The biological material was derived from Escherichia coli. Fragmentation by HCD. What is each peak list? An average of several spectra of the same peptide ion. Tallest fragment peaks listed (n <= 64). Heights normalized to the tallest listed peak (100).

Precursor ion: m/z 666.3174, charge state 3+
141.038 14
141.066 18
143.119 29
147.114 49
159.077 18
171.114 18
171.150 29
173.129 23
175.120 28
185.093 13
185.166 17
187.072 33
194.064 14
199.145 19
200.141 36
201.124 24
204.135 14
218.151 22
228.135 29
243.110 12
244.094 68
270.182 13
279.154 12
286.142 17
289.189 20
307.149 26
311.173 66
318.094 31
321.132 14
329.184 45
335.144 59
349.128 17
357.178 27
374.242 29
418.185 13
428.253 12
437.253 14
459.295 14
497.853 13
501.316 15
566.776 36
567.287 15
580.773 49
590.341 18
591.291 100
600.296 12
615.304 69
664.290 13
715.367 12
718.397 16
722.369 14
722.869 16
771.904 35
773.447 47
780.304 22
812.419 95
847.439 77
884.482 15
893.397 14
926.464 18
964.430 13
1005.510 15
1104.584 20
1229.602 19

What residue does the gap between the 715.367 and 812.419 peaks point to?
gap=97.052; residue=proline (P); residue mass=97.053

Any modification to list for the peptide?
Yes, it has phosphorylation on S9.

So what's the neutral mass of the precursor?
The expression (m/z − 1.00728) × 3 evaluates to 1995.930 Da.

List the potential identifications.
ADGIVITPS(+79.97)HNPPEDGGIK
P(correct): 99%

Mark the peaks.
y1+	147.114
a2+	159.077
b2+	187.072
internal GGI	228.135
b3+	244.094
internal GIV	270.182
internal DGI	286.142
a4+	329.184
b4+	357.178
y4+	374.242
y11-H3PO4++	566.776
y11-H3PO4++ isotope	567.287
y6-H2O+	600.296
y12-H3PO4++	615.304
y12++	664.290
y7+	715.367
y14-H3PO4++	722.369
y14-H3PO4++ isotope	722.869
y15-H3PO4++	771.904
y8+	812.419
y9+	926.464
y12-H3PO4+	1229.602

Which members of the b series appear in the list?
b2, b3 and b4.

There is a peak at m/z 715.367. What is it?
It is y7+ at m/z 715.367: the last 7 residues (PEDGGIK), charge 1+.

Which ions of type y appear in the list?
y1, y4, y7, y8, y9 and y12.